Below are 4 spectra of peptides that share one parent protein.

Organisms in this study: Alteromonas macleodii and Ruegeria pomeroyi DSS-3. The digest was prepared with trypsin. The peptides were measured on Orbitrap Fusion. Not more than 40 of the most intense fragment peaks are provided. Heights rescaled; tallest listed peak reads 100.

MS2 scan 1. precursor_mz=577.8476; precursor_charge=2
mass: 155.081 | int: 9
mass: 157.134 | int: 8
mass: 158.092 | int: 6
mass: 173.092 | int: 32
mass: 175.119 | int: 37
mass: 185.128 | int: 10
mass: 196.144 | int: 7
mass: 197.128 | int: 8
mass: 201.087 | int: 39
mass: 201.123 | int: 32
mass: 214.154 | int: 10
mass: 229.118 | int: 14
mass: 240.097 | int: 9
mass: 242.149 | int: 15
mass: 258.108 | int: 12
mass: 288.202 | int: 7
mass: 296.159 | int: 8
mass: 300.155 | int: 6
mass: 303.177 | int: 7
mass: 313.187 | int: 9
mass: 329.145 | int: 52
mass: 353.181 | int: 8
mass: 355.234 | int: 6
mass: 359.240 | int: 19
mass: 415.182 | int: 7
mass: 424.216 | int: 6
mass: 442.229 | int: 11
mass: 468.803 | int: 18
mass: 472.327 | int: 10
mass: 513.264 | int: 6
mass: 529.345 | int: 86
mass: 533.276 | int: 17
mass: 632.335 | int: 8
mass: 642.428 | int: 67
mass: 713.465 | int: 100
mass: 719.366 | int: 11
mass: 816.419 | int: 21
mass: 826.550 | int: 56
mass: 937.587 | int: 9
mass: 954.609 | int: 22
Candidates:
1. AEQLALGIALR 99%
Fragment ions:
mass: 155.081 | int: 9 | ion: unassigned
mass: 157.134 | int: 8 | ion: LA-CO internal
mass: 158.092 | int: 6 | ion: y1-NH3
mass: 173.092 | int: 32 | ion: a2
mass: 175.119 | int: 37 | ion: y1
mass: 185.128 | int: 10 | ion: LA internal
mass: 196.144 | int: 7 | ion: unassigned
mass: 197.128 | int: 8 | ion: unassigned
mass: 201.087 | int: 39 | ion: b2
mass: 201.123 | int: 32 | ion: unassigned
mass: 214.154 | int: 10 | ion: QL-CO internal
mass: 229.118 | int: 14 | ion: unassigned
mass: 240.097 | int: 9 | ion: EQ-H2O internal
mass: 242.149 | int: 15 | ion: QL internal
mass: 258.108 | int: 12 | ion: EQ internal
mass: 288.202 | int: 7 | ion: y2
mass: 296.159 | int: 8 | ion: unassigned
mass: 300.155 | int: 6 | ion: unassigned
mass: 303.177 | int: 7 | ion: unassigned
mass: 313.187 | int: 9 | ion: QLA internal
mass: 329.145 | int: 52 | ion: b3
mass: 353.181 | int: 8 | ion: unassigned
mass: 355.234 | int: 6 | ion: LALG internal
mass: 359.240 | int: 19 | ion: y3
mass: 415.182 | int: 7 | ion: unassigned
mass: 424.216 | int: 6 | ion: b4-H2O
mass: 442.229 | int: 11 | ion: b4
mass: 468.803 | int: 18 | ion: unassigned
mass: 472.327 | int: 10 | ion: y4
mass: 513.264 | int: 6 | ion: b5
mass: 529.345 | int: 86 | ion: y5
mass: 533.276 | int: 17 | ion: unassigned
mass: 632.335 | int: 8 | ion: unassigned
mass: 642.428 | int: 67 | ion: y6
mass: 713.465 | int: 100 | ion: y7
mass: 719.366 | int: 11 | ion: unassigned
mass: 816.419 | int: 21 | ion: unassigned
mass: 826.550 | int: 56 | ion: y8
mass: 937.587 | int: 9 | ion: y9-NH3
mass: 954.609 | int: 22 | ion: y9

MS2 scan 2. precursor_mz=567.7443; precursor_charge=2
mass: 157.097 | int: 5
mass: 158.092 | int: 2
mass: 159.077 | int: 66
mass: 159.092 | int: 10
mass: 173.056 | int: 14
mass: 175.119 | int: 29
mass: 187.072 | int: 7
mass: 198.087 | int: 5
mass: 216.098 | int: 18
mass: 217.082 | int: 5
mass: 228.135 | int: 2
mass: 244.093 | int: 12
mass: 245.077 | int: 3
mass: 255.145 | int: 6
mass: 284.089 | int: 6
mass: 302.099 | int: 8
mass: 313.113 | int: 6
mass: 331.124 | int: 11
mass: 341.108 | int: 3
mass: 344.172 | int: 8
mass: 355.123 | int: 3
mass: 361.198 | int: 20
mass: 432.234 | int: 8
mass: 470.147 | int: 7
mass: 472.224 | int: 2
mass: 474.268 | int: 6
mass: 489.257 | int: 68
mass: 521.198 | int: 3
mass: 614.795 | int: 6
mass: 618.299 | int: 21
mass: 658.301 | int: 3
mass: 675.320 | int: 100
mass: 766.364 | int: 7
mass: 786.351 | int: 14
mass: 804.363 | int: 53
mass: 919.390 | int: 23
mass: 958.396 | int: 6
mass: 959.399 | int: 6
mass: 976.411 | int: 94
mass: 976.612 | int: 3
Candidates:
1. SAGDEGEGAWR 99%
Fragment ions:
mass: 157.097 | int: 5 | ion: unassigned
mass: 158.092 | int: 2 | ion: y1-NH3
mass: 159.077 | int: 66 | ion: b2
mass: 159.092 | int: 10 | ion: immonium W
mass: 173.056 | int: 14 | ion: GD internal
mass: 175.119 | int: 29 | ion: y1
mass: 187.072 | int: 7 | ion: EG internal
mass: 198.087 | int: 5 | ion: b3-H2O
mass: 216.098 | int: 18 | ion: b3
mass: 217.082 | int: 5 | ion: DE-CO internal
mass: 228.135 | int: 2 | ion: unassigned
mass: 244.093 | int: 12 | ion: AGD internal
mass: 245.077 | int: 3 | ion: DE internal
mass: 255.145 | int: 6 | ion: unassigned
mass: 284.089 | int: 6 | ion: GDE-H2O internal
mass: 302.099 | int: 8 | ion: GDE internal
mass: 313.113 | int: 6 | ion: b4-H2O
mass: 331.124 | int: 11 | ion: b4
mass: 341.108 | int: 3 | ion: unassigned
mass: 344.172 | int: 8 | ion: y2-NH3
mass: 355.123 | int: 3 | ion: unassigned
mass: 361.198 | int: 20 | ion: y2
mass: 432.234 | int: 8 | ion: y3
mass: 470.147 | int: 7 | ion: unassigned
mass: 472.224 | int: 2 | ion: unassigned
mass: 474.268 | int: 6 | ion: unassigned
mass: 489.257 | int: 68 | ion: y4
mass: 521.198 | int: 3 | ion: unassigned
mass: 614.795 | int: 6 | ion: unassigned
mass: 618.299 | int: 21 | ion: y5
mass: 658.301 | int: 3 | ion: unassigned
mass: 675.320 | int: 100 | ion: y6
mass: 766.364 | int: 7 | ion: unassigned
mass: 786.351 | int: 14 | ion: y7-H2O
mass: 804.363 | int: 53 | ion: y7
mass: 919.390 | int: 23 | ion: y8
mass: 958.396 | int: 6 | ion: y9-H2O
mass: 959.399 | int: 6 | ion: y9-H2O isotope
mass: 976.411 | int: 94 | ion: y9
mass: 976.612 | int: 3 | ion: unassigned

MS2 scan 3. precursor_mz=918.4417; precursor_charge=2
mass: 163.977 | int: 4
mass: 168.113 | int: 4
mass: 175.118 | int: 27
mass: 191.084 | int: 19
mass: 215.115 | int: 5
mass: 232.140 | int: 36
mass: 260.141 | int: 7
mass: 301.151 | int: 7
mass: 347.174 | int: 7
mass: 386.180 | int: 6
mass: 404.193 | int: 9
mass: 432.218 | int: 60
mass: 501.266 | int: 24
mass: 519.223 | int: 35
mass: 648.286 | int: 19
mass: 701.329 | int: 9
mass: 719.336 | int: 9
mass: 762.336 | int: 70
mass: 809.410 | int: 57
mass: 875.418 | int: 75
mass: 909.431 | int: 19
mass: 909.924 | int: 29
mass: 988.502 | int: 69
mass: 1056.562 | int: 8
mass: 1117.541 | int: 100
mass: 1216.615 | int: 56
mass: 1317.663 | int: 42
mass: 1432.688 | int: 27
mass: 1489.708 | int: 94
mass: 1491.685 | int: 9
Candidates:
1. SMKGDTVEIINTDAEGR 99%
Fragment ions:
mass: 163.977 | int: 4 | ion: unassigned
mass: 168.113 | int: 4 | ion: unassigned
mass: 175.118 | int: 27 | ion: y1
mass: 191.084 | int: 19 | ion: a2
mass: 215.115 | int: 5 | ion: y2-NH3
mass: 232.140 | int: 36 | ion: y2
mass: 260.141 | int: 7 | ion: MK internal
mass: 301.151 | int: 7 | ion: KGD internal
mass: 347.174 | int: 7 | ion: b3
mass: 386.180 | int: 6 | ion: b4-H2O
mass: 404.193 | int: 9 | ion: b4
mass: 432.218 | int: 60 | ion: y4
mass: 501.266 | int: 24 | ion: unassigned
mass: 519.223 | int: 35 | ion: b5
mass: 648.286 | int: 19 | ion: y6
mass: 701.329 | int: 9 | ion: b7-H2O
mass: 719.336 | int: 9 | ion: b7
mass: 762.336 | int: 70 | ion: y7
mass: 809.410 | int: 57 | ion: y15 2+
mass: 875.418 | int: 75 | ion: y8
mass: 909.431 | int: 19 | ion: precursor-H2O 2+
mass: 909.924 | int: 29 | ion: precursor-NH3 2+
mass: 988.502 | int: 69 | ion: y9
mass: 1056.562 | int: 8 | ion: unassigned
mass: 1117.541 | int: 100 | ion: y10
mass: 1216.615 | int: 56 | ion: y11
mass: 1317.663 | int: 42 | ion: y12
mass: 1432.688 | int: 27 | ion: y13
mass: 1489.708 | int: 94 | ion: y14
mass: 1491.685 | int: 9 | ion: unassigned

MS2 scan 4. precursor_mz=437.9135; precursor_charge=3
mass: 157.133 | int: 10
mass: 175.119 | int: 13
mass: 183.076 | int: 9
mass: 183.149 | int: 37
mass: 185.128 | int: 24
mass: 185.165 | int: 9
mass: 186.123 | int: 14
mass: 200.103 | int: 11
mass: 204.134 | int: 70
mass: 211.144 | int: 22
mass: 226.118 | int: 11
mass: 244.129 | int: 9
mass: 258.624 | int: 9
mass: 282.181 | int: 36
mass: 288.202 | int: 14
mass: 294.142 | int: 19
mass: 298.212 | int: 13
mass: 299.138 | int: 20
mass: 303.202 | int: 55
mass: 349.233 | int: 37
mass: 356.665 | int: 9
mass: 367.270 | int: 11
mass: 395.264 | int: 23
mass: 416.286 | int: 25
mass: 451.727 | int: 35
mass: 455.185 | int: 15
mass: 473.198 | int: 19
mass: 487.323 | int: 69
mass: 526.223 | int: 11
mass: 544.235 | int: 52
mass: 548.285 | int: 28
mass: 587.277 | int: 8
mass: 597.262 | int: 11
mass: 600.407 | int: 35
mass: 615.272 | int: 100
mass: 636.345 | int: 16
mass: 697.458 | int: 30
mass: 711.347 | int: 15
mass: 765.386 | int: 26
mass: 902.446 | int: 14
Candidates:
1. GGDKDAAPLALVGK 99%
Fragment ions:
mass: 157.133 | int: 10 | ion: LA-CO internal
mass: 175.119 | int: 13 | ion: unassigned
mass: 183.076 | int: 9 | ion: unassigned
mass: 183.149 | int: 37 | ion: PL-CO internal
mass: 185.128 | int: 24 | ion: LA internal
mass: 185.165 | int: 9 | ion: unassigned
mass: 186.123 | int: 14 | ion: y2-H2O
mass: 200.103 | int: 11 | ion: unassigned
mass: 204.134 | int: 70 | ion: y2
mass: 211.144 | int: 22 | ion: PL internal
mass: 226.118 | int: 11 | ion: unassigned
mass: 244.129 | int: 9 | ion: DK internal
mass: 258.624 | int: 9 | ion: unassigned
mass: 282.181 | int: 36 | ion: APL internal
mass: 288.202 | int: 14 | ion: unassigned
mass: 294.142 | int: 19 | ion: unassigned
mass: 298.212 | int: 13 | ion: LAL internal
mass: 299.138 | int: 20 | ion: unassigned
mass: 303.202 | int: 55 | ion: y3
mass: 349.233 | int: 37 | ion: y7 2+
mass: 356.665 | int: 9 | ion: b8 2+
mass: 367.270 | int: 11 | ion: unassigned
mass: 395.264 | int: 23 | ion: PLAL internal
mass: 416.286 | int: 25 | ion: y4
mass: 451.727 | int: 35 | ion: unassigned
mass: 455.185 | int: 15 | ion: b5-H2O
mass: 473.198 | int: 19 | ion: b5
mass: 487.323 | int: 69 | ion: y5
mass: 526.223 | int: 11 | ion: b6-H2O
mass: 544.235 | int: 52 | ion: b6
mass: 548.285 | int: 28 | ion: unassigned
mass: 587.277 | int: 8 | ion: a7
mass: 597.262 | int: 11 | ion: b7-H2O
mass: 600.407 | int: 35 | ion: y6
mass: 615.272 | int: 100 | ion: b7
mass: 636.345 | int: 16 | ion: unassigned
mass: 697.458 | int: 30 | ion: y7
mass: 711.347 | int: 15 | ion: unassigned
mass: 765.386 | int: 26 | ion: unassigned
mass: 902.446 | int: 14 | ion: unassigned

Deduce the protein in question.
Probable cytosol aminopeptidase (pepA, Q5LQN5, Ruegeria pomeroyi).

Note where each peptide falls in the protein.
AEQLALGIALR (120-130), GGDKDAAPLALVGK (246-259), SMKGDTVEIINTDAEGR (329-345), SAGDEGEGAWR (399-409).

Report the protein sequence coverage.
Coverage by residue: 53 of 493 (11%).